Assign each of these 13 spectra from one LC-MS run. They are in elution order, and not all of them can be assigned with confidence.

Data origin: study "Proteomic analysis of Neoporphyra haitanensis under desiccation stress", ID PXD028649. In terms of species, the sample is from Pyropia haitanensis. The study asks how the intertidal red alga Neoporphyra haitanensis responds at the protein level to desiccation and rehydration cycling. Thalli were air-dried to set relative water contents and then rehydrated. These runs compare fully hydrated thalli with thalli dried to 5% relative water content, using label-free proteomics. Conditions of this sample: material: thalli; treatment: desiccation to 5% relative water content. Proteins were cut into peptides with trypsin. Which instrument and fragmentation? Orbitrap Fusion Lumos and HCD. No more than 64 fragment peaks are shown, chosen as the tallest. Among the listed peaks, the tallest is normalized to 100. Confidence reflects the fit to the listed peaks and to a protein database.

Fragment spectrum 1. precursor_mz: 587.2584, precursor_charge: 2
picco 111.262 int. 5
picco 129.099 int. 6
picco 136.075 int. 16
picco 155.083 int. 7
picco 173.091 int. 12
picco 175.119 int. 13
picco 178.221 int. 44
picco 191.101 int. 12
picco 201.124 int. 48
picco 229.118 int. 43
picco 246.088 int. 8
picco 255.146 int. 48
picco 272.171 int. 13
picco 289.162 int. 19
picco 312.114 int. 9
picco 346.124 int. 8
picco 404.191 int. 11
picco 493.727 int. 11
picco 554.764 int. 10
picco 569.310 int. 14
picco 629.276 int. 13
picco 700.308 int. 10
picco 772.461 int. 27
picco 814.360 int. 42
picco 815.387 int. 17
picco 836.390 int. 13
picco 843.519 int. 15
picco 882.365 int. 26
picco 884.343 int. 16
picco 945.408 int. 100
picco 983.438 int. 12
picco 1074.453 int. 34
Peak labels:
y(2)+ +TA 191.101
y(6)+ 629.276
y(7)+ +A 700.308
y(8)+ +N 814.360
y(9)+ +M 945.408
y(10)+ +E 1074.453
b(2)+ +VE 229.118
b(8)+ 882.365
y(2)-H2O+ 173.091
a(2)+ 201.124
Possible sequences:
#1 VEMNATVDTTA plus a sodium ion in place of a proton (+21.982 Da), site not determined (0.90)
Protein match: Uncharacterized protein (I4F81_012594, A0ACC3CJY5); Measured neutral mass: 1172.502 Da

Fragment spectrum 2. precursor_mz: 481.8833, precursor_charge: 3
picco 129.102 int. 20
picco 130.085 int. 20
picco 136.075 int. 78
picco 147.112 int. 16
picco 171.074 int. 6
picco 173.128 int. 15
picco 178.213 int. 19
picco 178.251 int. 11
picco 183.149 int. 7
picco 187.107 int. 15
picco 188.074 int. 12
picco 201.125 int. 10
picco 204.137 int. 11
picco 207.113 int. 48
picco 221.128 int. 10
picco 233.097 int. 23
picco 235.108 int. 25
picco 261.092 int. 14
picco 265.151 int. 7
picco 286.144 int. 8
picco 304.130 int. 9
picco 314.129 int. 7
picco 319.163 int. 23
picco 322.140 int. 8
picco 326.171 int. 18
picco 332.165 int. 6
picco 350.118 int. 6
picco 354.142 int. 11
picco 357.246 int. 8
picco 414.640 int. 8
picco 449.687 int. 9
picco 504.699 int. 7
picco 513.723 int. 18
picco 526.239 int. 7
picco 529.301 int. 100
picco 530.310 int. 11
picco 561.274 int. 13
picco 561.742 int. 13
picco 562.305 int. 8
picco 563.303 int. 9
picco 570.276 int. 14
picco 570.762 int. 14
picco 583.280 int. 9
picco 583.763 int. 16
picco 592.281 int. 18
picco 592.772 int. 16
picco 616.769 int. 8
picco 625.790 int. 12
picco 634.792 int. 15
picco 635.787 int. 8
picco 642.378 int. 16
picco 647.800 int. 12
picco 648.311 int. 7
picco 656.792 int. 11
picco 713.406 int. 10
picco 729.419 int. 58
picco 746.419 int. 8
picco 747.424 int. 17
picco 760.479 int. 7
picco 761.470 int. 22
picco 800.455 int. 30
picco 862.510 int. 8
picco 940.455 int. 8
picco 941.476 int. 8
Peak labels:
y(1)+ +K 147.112
y(3)+ +PI 357.246
y(8)++ 449.687
y(11)++ +IAT 592.281
y(12)++ +E 656.792
b(2)+ +ME 261.092
y(1)-H2O+ 129.102
y(1)-NH3+ 130.085
y(11)-H2O++ 583.280
y(11)-NH3++ 583.763
y(12)-H2O++ 647.800
a(2)+ 233.097
Possible sequences:
#1 MEIATDEASTPIK and a calcium ion in place of two protons (+37.947 Da), position not fixed by the fragments (0.40)
Measured neutral mass: 1442.628 Da

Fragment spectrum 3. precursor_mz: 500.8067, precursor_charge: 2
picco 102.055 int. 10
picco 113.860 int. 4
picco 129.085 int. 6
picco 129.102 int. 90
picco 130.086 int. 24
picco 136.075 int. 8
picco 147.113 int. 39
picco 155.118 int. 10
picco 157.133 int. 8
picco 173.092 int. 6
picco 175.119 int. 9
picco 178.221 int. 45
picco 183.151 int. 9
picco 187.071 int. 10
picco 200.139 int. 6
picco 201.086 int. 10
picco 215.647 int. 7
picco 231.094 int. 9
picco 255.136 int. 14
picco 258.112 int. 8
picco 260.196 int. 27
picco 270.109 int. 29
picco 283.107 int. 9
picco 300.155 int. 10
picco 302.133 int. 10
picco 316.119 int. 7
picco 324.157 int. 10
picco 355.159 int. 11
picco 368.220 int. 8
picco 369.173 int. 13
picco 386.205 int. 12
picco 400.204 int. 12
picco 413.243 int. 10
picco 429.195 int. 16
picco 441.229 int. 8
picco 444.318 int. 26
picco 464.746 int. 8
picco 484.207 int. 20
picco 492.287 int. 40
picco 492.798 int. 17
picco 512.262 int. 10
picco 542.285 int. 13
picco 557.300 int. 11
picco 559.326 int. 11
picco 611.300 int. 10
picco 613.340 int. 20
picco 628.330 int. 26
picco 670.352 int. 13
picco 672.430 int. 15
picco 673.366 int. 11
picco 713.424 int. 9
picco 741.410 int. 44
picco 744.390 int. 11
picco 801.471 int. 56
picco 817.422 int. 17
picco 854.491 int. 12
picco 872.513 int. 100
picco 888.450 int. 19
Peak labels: no assignments
Possible sequences: not identified
Measured neutral mass: 999.599 Da

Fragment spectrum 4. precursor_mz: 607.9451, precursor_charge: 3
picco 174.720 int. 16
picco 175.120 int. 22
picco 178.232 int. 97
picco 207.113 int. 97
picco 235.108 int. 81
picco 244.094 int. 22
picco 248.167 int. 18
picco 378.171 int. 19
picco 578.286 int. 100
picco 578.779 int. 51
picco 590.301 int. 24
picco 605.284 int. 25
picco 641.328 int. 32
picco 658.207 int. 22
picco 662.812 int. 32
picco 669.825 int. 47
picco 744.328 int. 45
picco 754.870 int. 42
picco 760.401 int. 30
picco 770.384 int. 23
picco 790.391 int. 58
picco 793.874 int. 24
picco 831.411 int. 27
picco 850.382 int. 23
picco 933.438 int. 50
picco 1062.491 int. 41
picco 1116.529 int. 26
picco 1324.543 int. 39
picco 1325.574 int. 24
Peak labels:
y(6)+ 641.328
y(7)+ +E 770.384
y(8)+ +Y 933.438
y(9)+ +E 1062.491
y(10)++ +F 605.284
y(12)++ +YD 744.328
y(13)++ +V 793.874
b(2)+ +YA 235.108
a(2)+ 207.113
internal-VYD 378.171
Possible sequences:
#1 YAVYDFEYEHQGATK via the M+1 peak (0.99)
Bond coverage: 7 of 14; Protein match: Uncharacterized protein (I4F81_003582, A0ACC3BTF6); Measured neutral mass: 1820.813 Da (M+1 peak)

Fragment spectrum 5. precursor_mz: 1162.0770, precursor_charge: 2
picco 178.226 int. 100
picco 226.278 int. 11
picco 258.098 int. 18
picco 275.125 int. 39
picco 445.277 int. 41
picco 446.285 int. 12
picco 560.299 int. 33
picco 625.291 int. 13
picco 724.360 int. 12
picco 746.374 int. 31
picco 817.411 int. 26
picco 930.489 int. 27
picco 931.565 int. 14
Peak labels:
y(5)+ 445.277
y(6)+ +N(+0.98) 560.299
y(8)+ +GE 746.374
y(9)+ +A 817.411
y(10)+ +L 930.489
b(2)+ +HH 275.125
Possible sequences:
#1 HHNTYVTNVNNVLAGEN(+0.98)GGALK (0.90)
Bond coverage: 6 of 21; Measured neutral mass: 2322.139 Da

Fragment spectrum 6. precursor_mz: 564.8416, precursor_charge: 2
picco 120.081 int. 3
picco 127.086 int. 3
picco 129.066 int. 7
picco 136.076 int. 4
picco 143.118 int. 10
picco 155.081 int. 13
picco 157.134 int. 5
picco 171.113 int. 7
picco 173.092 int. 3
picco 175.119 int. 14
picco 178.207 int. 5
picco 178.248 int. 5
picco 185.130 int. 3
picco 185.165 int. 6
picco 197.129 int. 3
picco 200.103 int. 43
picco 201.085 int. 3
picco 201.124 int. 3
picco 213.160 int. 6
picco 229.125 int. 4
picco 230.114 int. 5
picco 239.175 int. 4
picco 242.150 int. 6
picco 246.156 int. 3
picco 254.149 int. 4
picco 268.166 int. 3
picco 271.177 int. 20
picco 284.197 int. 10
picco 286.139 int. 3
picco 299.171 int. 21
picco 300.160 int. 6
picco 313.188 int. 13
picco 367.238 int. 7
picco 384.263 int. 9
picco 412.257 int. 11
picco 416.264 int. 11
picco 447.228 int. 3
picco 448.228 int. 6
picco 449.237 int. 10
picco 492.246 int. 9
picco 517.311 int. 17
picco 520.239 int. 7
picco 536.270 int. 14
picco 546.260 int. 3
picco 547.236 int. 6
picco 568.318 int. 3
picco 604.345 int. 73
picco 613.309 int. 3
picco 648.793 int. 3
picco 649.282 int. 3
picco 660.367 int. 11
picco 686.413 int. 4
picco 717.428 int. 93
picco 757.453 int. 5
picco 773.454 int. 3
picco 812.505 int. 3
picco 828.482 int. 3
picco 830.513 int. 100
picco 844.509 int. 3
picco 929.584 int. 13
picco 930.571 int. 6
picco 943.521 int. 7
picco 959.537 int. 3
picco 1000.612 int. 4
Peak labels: no assignments
Possible sequences: unidentified
Measured neutral mass: 1127.669 Da

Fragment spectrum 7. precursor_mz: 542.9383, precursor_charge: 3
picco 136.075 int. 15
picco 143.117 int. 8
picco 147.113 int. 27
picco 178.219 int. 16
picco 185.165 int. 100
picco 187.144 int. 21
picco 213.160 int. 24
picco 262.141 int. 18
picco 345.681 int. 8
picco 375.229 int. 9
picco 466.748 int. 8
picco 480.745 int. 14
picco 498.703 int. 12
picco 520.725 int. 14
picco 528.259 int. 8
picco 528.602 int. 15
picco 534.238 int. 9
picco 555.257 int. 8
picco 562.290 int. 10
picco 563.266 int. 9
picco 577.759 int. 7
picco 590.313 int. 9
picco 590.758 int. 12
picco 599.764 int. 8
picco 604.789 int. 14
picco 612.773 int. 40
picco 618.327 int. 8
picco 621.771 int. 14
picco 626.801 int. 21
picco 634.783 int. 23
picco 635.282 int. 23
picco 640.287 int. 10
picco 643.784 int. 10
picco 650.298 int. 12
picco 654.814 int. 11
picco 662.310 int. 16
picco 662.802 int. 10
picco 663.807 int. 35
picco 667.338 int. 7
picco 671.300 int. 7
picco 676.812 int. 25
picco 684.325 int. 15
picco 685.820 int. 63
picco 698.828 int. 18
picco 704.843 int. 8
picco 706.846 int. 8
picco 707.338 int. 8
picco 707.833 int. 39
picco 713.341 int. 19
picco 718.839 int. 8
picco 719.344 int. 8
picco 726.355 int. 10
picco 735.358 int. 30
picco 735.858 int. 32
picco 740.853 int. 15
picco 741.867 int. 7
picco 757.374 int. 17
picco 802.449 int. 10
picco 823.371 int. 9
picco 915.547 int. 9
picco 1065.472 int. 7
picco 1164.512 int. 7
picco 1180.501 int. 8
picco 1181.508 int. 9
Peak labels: no assignments
Possible sequences: no reliable match
Measured neutral mass: 1625.793 Da

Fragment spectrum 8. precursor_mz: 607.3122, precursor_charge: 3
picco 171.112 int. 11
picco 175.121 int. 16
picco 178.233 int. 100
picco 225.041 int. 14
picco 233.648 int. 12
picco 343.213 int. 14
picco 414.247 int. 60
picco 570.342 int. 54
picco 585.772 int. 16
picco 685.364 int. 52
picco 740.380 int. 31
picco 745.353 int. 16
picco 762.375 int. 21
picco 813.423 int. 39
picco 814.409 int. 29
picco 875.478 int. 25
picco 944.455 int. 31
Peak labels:
y(1)+ +R 175.121
y(3)+ +AP 343.213
y(4)+ +A 414.247
y(6)+ +GV 570.342
y(7)+ +D 685.364
y(8)+ +Q 813.423
y(9)+ +M 944.455
b(7)+ 762.375
b(8)+ +L 875.478
y(14)-H2O++ 740.380
b(7)-NH3+ 745.353
internal-VA 171.112
Possible sequences:
#1 TGYIQQALMQDGVAAPR via the M+1 peak (0.99)
Bond coverage: 8 of 16; Protein match: Uncharacterized protein (I4F81_007068, A0ACC3C3Y6); Measured neutral mass: 1818.915 Da (M+1 peak)

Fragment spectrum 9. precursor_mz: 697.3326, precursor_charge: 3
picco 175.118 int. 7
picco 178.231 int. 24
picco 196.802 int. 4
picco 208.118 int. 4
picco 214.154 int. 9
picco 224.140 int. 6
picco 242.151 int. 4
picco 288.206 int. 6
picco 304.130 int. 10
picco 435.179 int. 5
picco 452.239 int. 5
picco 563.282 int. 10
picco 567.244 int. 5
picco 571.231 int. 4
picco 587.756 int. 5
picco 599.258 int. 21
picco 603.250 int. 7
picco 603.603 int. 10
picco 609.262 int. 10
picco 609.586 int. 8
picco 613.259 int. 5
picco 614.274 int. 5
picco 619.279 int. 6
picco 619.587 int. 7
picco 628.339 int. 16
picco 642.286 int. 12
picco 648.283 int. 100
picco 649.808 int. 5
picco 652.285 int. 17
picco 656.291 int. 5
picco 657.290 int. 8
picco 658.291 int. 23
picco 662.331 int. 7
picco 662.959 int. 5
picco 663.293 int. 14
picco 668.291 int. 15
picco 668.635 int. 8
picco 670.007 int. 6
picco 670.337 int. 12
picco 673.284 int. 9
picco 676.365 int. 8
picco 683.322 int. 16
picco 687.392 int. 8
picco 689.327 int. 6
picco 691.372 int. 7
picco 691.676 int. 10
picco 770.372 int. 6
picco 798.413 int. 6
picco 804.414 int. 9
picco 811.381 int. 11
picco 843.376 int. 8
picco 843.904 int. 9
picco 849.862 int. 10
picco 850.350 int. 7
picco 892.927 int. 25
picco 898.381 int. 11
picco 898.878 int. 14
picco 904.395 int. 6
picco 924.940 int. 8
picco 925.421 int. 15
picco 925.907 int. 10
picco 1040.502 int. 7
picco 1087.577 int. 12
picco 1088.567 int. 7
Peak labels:
y(1)+ +R 175.118
y(2)+ +L 288.206
y(6)+ 628.339
y(10)++ 587.756
y(11)++ +H 656.291
y(14)++ +FNL 843.376
b(2)+ +QL 242.151
b(10)++ 658.291
b(2)-H2O+ 224.140
a(2)+ 214.154
Possible sequences:
#1 QLYFNLHTEM(+15.99)FPGGELR, carrying a sodium ion in place of a proton (+21.982 Da) at an undetermined site (0.40)
Measured neutral mass: 2088.976 Da

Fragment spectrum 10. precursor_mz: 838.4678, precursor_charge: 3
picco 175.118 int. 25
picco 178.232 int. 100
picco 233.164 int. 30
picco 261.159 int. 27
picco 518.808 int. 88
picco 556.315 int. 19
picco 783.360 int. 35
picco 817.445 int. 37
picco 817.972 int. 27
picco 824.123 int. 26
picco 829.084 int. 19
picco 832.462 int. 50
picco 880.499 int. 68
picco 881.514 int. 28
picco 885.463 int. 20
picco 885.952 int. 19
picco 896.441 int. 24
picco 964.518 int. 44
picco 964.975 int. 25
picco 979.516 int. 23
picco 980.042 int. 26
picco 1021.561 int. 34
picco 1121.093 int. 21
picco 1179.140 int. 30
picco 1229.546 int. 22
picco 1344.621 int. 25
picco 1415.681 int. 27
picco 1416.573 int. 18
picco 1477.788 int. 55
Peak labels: no assignments
Possible sequences: none found
Measured neutral mass: 2512.382 Da

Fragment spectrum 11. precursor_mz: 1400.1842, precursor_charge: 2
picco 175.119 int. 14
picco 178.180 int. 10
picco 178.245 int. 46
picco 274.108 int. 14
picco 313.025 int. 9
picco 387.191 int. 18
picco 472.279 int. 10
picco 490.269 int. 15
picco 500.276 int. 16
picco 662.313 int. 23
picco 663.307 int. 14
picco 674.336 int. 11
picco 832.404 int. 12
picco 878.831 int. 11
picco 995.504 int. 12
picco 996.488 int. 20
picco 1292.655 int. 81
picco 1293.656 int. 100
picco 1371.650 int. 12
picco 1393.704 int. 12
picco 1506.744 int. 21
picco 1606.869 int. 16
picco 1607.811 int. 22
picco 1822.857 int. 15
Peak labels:
y(1)+ +R 175.119
y(4)+ +VTD 490.269
y(6)+ +GD 662.313
y(8)+ +AV 832.404
y(9)+ +Y 995.504
y(12)+ +PSI 1292.655
y(14)+ +N(+0.98)V 1506.744
y(15)+ +T 1607.811
y(17)+ +SQ 1822.857
b(3)+ +SGE 274.108
b(4)+ +I 387.191
b(5)+ +L 500.276
a(5)+ 472.279
y(12)+ iso1 1293.656
Possible sequences:
#1 SGEILVDDFSQTN(+0.98)VPSIYAVGDVTDR via the M+1 peak (0.50)
#2 SGEILVDDFSQTNVPSIYAVGDVTDR via the M+2 peak (0.40)
A deamidated peptide is hard to tell from a heavier isotope of the unmodified one.
Protein match: Glutathione reductase (GR, M1RGU0); Measured neutral mass: 2798.354 Da (M+1 peak)

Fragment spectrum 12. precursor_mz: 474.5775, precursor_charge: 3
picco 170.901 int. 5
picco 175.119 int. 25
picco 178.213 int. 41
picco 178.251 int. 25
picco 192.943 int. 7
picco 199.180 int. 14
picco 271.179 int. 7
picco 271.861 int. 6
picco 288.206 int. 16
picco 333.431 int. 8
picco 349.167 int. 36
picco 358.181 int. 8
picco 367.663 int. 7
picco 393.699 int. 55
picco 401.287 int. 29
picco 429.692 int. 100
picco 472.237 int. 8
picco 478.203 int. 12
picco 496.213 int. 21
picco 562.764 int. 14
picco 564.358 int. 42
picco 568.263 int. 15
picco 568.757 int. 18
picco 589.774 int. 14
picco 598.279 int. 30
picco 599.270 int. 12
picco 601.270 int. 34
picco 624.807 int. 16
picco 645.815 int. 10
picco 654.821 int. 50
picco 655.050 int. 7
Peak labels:
y(1)+ +R 175.119
y(2)+ +I 288.206
y(3)+ +I 401.287
y(4)+ +Y 564.358
y(8)++ 562.764
y(9)++ +A 598.279
y(10)++ +I 654.821
y(2)-NH3+ 271.179
y(9)-NH3++ 589.774
y(10)-H2O++ 645.815
a(2)+ 199.180
Possible sequences:
#1 IIAPYFDYIIR and a calcium ion in place of two protons (+37.947 Da), position not fixed by the fragments (0.90)
Protein match: Allophycocyanin gamma subunit (apcD, M9PRP6); Measured neutral mass: 1420.711 Da

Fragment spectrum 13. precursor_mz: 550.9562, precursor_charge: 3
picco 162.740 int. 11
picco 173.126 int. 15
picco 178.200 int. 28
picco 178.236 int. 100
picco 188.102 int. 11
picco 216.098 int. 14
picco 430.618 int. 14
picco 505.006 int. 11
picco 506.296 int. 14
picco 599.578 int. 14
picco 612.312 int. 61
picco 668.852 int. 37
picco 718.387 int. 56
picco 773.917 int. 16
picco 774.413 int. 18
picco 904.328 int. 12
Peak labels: no assignments
Possible sequences: unknown
Measured neutral mass: 1649.847 Da